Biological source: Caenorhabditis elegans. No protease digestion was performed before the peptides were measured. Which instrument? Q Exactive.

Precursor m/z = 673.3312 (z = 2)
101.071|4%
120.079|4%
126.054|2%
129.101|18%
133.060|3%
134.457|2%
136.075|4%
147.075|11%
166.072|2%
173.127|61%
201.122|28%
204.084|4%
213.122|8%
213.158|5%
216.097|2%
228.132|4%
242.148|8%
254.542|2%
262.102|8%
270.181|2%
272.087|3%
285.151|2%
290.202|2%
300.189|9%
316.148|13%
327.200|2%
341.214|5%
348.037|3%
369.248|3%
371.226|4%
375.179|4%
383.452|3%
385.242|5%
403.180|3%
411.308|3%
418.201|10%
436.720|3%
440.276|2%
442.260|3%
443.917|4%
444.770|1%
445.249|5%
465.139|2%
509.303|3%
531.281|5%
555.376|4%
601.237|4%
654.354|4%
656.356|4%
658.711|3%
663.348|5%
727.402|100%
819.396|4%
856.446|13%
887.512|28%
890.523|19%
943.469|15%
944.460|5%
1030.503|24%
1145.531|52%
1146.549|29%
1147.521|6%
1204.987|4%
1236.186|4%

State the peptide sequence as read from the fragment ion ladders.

The precursor ion at m/z 673.3312 carries charge 2+, so its neutral mass is 1344.648 Da.

We read the y series from the C-terminus, starting from water plus a proton (19.018):
y1 147.075: +128.057 = Q
y2 262.102: +115.027 = D
y3 418.201: +156.099 = R
y4 531.281: +113.080 = L/I
y6 727.402: +196.121 = a gap that could be P + V
y7 856.446: +129.044 = E
y8 943.469: +87.023 = S
y9 1030.503: +87.034 = S
y10 1145.531: +115.028 = D
Subtract the last y ion from the whole peptide (MH+): 200.12 = a gap that could be L/I + S, or T + V

b ions in order from the N-terminus, measured from a proton (1.007):
b2 201.122: +200.115 = a gap that could be L/I + S, or T + V
b3 316.148: +115.026 = D
b4 403.180: +87.032 = S

Combined: [gap 200.115]DSSE[gap 196.121]LRDQ. These steps give only the mass of each gap. L stands for leucine or isoleucine, which have the same mass.

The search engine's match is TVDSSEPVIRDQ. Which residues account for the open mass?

TV weighs 200.116, for the gap of 200.115.
PV weighs 196.121, for the gap of 196.121.
Its calculated mass is 1344.652 Da, and the precursor gives 1344.648.

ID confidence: high
Fragment matches:
imm. Q 101.071
y1 147.075
a2 173.127
b2 201.122
int. VI 213.158
y2 262.102
b3 316.148
b4 403.180
y3 418.201
y4 531.281
b6-H2O 601.237
y6 727.402
y7 856.446
y8 943.469
y9 1030.503
y10 1145.531